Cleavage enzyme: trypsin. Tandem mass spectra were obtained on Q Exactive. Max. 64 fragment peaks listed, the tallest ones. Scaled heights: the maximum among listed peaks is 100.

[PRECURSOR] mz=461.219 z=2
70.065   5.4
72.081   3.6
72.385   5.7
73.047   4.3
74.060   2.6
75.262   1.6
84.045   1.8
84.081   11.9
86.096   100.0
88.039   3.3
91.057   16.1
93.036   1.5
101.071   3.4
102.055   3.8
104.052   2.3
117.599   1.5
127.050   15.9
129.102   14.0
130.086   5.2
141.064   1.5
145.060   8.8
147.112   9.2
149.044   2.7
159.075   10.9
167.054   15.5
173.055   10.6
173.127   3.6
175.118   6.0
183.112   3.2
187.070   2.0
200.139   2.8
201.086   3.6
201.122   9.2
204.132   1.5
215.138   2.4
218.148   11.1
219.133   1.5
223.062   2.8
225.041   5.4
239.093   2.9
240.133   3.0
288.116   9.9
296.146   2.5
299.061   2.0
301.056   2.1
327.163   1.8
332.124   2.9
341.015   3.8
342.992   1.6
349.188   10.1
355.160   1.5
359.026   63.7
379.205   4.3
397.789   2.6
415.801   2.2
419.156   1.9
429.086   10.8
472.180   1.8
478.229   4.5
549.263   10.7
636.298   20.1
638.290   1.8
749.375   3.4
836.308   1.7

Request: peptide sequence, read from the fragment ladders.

The precursor appears at m/z 461.219 with charge 2+; its neutral mass is 920.423 Da.

y ions in order from the C-terminus, measured from water plus a proton (19.018):
y1 147.112: +128.094 = K
y2 218.148: +71.036 = A
y3 349.188: +131.040 = M
y4 478.229: +129.041 = E
y5 549.263: +71.034 = A
y6 636.298: +87.035 = S
y7 749.375: +113.077 = L/I
End of the y ladder to MH+: 172.06 = a gap that could be D + G

Sequence with mass gaps: <gap 172.06>LSAEMAK. L = Leu or Ile.

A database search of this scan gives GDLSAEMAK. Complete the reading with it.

GD accounts for the 172.06 gap (calc. 172.048).
The whole peptide comes to 920.427 Da, against 920.423 measured.

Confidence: 99%
Fragment matches: {"84.045": "immonium E-H2O", "84.081": "immonium K-NH3", "86.096": "immonium L/I", "88.039": "immonium D", "102.055": "immonium E", "104.052": "immonium M", "129.102": "y1-H2O", "130.086": "y1-NH3", "141.064": "SA-H2O internal", "145.060": "a2", "147.112": "y1", "159.075": "SA internal", "173.055": "b2", "200.139": "y2-H2O", "201.086": "AE internal", "201.122": "y2-NH3", "218.148": "y2", "288.116": "SAE internal", "332.124": "AEM internal", "349.188": "y3", "355.160": "b4-H2O", "419.156": "SAEM internal", "478.229": "y4", "549.263": "y5", "636.298": "y6", "749.375": "y7"}